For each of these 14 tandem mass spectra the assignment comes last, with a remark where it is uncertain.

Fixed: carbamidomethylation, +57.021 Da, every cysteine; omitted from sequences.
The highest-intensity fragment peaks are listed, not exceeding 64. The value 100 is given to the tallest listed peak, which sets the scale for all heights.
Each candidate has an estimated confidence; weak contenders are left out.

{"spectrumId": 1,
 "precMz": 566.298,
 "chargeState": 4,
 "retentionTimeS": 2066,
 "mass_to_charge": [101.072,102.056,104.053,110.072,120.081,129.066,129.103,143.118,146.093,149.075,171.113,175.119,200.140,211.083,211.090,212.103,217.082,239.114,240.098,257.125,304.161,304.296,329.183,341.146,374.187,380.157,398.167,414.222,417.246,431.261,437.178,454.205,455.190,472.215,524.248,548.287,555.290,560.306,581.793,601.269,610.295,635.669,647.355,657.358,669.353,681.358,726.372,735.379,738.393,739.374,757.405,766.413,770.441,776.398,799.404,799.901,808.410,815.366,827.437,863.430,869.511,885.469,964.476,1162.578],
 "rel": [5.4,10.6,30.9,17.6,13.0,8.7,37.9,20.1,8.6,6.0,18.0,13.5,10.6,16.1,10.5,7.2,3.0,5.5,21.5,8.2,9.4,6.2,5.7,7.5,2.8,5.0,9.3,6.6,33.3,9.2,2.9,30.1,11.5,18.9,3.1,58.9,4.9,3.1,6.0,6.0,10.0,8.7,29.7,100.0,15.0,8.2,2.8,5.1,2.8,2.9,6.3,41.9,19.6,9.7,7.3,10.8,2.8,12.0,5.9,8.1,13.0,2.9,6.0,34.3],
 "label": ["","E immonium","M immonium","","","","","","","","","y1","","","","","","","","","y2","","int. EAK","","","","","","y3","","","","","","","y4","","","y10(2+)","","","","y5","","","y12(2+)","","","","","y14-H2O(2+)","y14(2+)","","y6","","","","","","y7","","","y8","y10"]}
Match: [+42.0106]-TEAKMKGLAKPTTSEVMLER
Est. probability: 0.90
Bonds covered: 11 of 19

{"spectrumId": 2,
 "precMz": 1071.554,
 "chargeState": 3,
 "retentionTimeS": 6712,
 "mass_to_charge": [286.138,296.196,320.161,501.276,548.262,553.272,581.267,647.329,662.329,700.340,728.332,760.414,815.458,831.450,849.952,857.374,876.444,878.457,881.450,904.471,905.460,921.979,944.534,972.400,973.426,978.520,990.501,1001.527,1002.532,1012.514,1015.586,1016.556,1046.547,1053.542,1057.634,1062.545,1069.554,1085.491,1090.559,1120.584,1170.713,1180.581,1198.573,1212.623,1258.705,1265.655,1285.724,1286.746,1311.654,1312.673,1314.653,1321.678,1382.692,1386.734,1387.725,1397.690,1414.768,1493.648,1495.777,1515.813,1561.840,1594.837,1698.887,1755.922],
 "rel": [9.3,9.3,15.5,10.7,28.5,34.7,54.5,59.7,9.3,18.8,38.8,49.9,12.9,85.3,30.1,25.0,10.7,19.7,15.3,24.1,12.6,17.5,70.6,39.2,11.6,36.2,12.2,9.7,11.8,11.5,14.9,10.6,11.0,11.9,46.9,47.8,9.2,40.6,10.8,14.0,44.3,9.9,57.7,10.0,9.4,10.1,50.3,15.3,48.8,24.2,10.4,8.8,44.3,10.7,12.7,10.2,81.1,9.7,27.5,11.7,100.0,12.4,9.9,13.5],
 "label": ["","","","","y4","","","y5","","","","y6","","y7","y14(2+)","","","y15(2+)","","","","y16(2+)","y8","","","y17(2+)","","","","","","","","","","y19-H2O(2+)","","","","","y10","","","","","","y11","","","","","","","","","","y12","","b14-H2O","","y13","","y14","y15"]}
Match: [+43.0058]-QKDIVDSIKGELSGHFEDLLLAIVNCVR with an M+1 precursor
Est. probability: 0.80
Other possibilities: [+43.0058]-Q[+0.9840]KDIVDSIKGELSGHFEDLLLAIVNCVR [0.10]
Either deamidation, or the instrument picked a heavier isotope.

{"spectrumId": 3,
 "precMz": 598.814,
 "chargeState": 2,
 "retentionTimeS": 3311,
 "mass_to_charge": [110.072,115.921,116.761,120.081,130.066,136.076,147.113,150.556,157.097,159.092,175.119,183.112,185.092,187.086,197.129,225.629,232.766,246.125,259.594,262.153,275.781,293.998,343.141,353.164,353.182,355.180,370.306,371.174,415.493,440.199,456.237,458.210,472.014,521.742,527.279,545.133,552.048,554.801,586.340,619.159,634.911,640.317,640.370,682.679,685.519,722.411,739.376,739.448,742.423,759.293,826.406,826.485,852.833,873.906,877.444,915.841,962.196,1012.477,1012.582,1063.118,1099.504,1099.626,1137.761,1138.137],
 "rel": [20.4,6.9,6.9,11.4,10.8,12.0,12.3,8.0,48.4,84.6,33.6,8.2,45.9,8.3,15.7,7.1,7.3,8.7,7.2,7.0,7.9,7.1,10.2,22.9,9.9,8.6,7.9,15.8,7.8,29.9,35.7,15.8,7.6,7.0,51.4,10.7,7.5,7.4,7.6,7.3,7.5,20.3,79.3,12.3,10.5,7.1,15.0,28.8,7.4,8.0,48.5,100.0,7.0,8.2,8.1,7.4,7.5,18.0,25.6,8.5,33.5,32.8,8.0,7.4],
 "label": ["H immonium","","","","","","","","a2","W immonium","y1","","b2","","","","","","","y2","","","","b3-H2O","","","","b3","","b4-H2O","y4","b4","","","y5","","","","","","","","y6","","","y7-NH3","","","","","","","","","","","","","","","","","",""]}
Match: PSWSVLAGHSR
Est. probability: 0.99
Bonds covered: 8 of 10

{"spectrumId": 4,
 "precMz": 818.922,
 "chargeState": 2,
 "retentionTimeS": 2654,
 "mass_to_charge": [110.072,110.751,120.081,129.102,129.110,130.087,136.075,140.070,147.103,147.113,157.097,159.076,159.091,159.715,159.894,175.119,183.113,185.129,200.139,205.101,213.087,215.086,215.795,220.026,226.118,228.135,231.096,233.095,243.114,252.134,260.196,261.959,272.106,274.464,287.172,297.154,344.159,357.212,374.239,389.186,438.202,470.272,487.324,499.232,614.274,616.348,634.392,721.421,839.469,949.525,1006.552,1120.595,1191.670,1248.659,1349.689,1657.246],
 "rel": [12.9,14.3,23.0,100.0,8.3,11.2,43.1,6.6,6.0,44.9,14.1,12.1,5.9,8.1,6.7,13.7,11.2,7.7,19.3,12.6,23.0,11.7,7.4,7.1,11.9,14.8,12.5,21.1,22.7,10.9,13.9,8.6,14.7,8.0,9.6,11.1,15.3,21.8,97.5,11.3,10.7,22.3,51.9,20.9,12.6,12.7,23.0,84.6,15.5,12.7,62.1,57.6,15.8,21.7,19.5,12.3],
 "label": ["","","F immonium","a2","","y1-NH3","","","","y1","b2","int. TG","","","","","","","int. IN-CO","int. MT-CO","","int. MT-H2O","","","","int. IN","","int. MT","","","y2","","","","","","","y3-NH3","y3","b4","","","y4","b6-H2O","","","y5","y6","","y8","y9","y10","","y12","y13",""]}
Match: GVMTGANGEVSFINIK
Est. probability: 0.99
Bonds covered: 12 of 15

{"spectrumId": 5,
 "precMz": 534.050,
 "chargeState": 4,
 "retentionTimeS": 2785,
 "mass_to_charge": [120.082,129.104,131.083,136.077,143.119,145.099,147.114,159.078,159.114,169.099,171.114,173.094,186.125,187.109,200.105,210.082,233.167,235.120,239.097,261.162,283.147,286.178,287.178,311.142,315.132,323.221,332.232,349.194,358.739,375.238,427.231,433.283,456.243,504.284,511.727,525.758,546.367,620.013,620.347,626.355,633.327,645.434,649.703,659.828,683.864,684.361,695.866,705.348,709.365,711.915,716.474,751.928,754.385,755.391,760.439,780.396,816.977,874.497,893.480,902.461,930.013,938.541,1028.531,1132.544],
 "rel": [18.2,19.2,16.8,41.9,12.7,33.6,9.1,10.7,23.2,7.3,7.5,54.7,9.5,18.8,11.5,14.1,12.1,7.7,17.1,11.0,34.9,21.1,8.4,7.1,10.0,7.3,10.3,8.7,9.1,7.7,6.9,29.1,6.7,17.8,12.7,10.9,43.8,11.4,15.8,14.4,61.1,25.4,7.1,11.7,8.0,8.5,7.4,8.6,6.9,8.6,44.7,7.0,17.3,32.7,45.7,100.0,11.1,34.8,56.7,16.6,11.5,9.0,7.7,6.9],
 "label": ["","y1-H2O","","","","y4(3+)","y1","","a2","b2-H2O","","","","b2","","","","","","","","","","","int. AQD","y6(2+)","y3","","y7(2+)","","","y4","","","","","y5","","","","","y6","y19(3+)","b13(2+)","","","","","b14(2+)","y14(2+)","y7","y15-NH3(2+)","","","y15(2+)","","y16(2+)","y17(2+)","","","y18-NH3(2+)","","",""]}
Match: VSAQDLPHIENGGVAVLTGKK
Est. probability: 0.99
Bonds covered: 12 of 20

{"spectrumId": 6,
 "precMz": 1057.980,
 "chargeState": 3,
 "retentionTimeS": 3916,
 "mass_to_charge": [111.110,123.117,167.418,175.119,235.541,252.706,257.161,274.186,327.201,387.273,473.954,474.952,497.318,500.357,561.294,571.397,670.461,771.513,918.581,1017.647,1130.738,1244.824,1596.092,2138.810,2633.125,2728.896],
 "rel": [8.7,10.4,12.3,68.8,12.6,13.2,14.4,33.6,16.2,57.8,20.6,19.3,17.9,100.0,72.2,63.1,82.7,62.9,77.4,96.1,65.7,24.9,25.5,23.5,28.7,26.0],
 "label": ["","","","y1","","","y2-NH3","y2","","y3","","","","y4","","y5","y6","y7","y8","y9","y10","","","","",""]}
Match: LQ[+0.9840]AHVLGGTLTVAVGGVLVAALLVFTVALLVR
Est. probability: 0.80
Other possibilities: LQAHVLGGTLTVAVGGVLVAALLVFTVALLVR with an M+1 precursor [0.10]
Either deamidation, or the instrument picked a heavier isotope.

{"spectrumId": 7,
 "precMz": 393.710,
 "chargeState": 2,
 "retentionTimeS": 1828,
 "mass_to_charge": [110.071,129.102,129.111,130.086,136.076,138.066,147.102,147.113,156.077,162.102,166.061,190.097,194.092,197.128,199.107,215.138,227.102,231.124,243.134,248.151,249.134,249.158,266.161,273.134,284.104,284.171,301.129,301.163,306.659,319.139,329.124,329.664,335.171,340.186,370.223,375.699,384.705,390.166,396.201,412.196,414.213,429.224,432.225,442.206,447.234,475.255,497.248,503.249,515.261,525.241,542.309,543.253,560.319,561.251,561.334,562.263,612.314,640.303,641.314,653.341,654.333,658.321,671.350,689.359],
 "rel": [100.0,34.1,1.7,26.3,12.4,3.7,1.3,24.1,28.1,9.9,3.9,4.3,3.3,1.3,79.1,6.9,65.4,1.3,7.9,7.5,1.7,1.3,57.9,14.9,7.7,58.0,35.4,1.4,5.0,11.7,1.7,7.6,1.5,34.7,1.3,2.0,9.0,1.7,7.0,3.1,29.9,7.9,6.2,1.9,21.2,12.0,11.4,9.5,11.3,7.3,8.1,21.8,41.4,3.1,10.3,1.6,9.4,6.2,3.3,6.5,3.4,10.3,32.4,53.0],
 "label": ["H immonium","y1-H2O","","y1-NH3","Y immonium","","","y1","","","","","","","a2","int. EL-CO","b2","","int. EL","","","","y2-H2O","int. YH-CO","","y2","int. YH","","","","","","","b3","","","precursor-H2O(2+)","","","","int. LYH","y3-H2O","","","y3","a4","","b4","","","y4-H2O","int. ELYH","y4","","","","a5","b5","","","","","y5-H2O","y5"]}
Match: PELYHK
Est. probability: 0.99
Bonds covered: 5 of 5

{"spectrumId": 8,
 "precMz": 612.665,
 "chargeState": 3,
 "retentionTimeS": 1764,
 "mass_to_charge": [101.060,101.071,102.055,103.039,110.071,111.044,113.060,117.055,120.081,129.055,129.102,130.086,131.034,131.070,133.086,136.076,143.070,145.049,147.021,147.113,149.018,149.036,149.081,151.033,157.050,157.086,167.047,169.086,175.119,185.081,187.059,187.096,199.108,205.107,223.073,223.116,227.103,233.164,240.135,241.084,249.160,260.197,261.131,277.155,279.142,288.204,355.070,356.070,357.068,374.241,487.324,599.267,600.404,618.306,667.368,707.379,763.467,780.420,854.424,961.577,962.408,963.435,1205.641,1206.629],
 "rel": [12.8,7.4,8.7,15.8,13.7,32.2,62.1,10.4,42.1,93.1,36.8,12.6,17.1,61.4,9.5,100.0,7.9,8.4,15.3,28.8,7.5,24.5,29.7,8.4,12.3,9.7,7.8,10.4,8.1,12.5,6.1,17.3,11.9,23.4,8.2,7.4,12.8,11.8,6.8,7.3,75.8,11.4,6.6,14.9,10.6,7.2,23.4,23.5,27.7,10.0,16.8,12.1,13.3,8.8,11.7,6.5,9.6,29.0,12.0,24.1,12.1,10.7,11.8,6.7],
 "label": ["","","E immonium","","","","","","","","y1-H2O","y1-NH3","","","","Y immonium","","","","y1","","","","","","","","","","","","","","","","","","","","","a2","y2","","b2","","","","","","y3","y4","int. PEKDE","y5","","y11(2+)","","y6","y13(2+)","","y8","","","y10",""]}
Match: LYPEKDEPTYILNIK
Est. probability: 0.99
Bonds covered: 10 of 14

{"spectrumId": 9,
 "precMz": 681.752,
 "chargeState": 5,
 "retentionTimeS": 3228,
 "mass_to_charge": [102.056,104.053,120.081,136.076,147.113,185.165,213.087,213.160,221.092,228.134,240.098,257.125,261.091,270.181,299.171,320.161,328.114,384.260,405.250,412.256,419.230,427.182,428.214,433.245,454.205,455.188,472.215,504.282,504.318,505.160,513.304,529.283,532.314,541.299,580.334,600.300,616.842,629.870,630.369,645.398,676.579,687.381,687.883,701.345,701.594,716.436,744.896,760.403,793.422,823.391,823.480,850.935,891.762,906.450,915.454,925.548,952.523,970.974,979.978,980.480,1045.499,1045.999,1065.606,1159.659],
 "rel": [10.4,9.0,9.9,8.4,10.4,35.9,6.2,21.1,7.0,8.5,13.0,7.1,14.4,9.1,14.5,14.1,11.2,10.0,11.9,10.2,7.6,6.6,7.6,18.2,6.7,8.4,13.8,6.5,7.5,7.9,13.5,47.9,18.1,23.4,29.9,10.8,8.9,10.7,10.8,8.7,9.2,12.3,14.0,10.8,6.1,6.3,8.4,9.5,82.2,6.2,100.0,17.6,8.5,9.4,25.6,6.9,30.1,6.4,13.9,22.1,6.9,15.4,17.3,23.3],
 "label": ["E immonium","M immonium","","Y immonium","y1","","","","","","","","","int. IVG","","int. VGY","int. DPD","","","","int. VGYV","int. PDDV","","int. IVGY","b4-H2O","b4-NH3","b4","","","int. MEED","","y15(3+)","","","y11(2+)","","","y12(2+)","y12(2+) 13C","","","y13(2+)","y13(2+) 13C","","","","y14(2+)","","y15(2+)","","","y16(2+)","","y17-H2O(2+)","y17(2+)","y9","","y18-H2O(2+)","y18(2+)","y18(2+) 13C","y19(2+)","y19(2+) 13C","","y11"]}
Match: [+43.0058]-ENGKIVGYVLAKMEEDPDDVPHGHITSLAVK
Est. probability: 0.90
Bonds covered: 12 of 30

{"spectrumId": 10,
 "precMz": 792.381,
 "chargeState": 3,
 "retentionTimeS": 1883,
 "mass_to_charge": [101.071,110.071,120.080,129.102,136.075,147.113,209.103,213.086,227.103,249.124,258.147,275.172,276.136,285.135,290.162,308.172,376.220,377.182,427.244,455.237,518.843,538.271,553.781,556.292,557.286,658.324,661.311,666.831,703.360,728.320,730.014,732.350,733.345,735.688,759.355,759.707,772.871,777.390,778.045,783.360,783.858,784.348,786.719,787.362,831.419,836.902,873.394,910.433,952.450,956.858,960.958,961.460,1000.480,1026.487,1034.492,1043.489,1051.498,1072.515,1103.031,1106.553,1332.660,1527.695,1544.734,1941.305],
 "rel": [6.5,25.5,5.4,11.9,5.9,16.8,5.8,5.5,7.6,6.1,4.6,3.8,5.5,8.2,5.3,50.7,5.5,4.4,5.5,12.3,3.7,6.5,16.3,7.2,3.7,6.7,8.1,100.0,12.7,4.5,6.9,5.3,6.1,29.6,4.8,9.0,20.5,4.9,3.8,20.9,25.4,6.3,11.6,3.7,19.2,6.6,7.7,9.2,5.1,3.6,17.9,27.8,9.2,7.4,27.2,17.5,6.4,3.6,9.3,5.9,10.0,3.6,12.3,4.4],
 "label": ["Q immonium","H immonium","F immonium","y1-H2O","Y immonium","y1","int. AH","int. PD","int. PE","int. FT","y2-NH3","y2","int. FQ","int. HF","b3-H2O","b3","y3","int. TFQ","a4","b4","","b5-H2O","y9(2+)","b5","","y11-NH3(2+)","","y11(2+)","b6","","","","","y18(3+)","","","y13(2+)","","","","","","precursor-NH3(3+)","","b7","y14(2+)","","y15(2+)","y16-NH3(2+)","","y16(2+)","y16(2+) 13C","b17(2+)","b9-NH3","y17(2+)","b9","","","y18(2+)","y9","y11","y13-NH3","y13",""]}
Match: VAHFTFQPDPEPREYGQTQK
Est. probability: 0.99
Bonds covered: 11 of 19

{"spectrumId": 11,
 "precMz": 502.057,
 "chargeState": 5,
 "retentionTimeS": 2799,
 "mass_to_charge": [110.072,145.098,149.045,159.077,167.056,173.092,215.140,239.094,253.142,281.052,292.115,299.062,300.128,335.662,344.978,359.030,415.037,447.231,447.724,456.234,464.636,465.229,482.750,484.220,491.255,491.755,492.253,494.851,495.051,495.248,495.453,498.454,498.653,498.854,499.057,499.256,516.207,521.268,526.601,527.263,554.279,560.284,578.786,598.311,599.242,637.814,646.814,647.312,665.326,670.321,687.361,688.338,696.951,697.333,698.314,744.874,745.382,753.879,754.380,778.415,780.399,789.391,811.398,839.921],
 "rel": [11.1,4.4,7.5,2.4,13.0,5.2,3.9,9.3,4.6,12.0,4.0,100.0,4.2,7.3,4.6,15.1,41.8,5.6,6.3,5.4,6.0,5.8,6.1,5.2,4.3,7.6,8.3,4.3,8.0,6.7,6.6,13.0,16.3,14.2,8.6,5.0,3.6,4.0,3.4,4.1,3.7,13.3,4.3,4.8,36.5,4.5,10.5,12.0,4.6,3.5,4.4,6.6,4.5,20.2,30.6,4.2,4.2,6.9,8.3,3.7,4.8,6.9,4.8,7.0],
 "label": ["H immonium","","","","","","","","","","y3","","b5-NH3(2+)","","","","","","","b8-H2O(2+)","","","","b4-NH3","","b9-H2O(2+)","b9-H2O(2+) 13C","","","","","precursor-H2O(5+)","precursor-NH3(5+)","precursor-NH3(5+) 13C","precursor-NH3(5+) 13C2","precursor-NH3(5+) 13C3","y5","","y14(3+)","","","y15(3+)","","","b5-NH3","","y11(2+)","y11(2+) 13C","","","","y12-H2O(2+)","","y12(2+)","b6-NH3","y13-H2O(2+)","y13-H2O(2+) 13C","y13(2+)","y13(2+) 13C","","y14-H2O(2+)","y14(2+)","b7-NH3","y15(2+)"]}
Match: QTDRDVITALTHRPWSLSHTGD
Est. probability: 0.90
Bonds covered: 7 of 21

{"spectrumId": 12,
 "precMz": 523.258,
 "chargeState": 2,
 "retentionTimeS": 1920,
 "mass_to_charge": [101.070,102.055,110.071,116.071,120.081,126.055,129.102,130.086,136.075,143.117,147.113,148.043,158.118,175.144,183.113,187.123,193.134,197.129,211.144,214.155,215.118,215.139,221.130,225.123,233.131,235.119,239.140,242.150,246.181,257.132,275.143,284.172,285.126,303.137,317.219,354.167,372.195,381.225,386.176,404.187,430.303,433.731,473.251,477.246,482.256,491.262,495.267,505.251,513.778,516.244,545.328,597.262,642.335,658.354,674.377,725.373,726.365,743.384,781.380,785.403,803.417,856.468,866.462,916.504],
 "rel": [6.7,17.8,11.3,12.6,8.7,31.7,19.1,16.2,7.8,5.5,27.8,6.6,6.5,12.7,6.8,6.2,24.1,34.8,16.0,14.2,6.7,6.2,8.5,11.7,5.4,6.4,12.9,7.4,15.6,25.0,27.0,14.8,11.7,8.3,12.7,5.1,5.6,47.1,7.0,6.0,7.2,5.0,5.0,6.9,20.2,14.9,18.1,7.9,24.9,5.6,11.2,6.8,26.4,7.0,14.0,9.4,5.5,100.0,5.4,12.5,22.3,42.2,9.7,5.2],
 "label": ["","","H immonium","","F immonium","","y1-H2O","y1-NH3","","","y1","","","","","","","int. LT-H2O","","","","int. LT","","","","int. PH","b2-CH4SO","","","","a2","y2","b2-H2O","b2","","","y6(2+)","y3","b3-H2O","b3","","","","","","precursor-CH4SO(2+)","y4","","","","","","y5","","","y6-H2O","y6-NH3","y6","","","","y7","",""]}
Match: [+42.0106]-M[+15.9949]LTFNPHK
Est. probability: 0.99
Bonds covered: 7 of 7

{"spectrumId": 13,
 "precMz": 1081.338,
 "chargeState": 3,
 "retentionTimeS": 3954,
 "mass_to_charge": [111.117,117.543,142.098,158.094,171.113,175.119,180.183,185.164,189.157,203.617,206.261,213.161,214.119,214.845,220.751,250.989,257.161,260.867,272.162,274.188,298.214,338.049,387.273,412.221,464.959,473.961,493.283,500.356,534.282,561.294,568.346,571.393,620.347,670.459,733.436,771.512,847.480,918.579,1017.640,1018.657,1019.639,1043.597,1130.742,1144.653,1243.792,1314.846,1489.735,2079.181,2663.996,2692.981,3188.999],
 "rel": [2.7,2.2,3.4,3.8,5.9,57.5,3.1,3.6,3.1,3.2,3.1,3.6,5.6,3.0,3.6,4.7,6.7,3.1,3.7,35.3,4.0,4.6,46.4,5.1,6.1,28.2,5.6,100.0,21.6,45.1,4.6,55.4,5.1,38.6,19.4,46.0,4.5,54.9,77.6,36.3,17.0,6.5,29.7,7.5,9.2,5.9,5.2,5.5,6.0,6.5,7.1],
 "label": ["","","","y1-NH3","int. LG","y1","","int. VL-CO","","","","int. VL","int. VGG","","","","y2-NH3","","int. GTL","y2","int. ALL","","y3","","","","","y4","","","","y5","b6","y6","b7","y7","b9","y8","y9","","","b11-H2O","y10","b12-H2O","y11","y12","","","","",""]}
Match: ALQAHVLGGTLTVAVGGVLVAALLVFTVALLVR
Est. probability: 0.90
Bonds covered: 15 of 32

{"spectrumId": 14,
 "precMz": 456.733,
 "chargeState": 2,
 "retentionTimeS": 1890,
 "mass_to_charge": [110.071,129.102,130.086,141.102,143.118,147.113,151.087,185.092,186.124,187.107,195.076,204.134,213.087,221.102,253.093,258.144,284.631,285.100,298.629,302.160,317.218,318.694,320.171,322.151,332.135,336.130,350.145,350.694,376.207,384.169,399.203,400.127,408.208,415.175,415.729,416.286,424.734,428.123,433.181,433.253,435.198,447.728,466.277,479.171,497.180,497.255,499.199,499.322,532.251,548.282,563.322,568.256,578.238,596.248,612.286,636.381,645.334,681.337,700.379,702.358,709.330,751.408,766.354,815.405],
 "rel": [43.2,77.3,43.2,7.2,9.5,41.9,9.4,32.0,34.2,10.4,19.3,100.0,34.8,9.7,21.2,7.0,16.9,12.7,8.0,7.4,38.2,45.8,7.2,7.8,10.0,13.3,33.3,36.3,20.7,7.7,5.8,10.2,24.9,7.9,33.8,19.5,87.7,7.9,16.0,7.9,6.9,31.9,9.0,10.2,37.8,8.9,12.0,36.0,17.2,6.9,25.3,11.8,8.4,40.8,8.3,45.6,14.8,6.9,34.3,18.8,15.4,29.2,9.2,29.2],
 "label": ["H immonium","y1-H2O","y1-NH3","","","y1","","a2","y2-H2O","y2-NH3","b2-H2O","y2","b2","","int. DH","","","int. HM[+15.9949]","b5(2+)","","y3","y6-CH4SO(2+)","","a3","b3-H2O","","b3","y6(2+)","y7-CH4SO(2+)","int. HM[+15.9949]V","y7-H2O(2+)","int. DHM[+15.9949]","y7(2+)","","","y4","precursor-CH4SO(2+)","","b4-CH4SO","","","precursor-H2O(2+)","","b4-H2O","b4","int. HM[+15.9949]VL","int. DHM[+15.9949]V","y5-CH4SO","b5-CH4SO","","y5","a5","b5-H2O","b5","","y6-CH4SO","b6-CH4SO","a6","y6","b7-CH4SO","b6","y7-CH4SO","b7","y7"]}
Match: PDHM[+15.9949]VLGK
Est. probability: 0.99
Bonds covered: 7 of 7

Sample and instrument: The sample was taken from Homo sapiens. The method of fragmentation was HCD.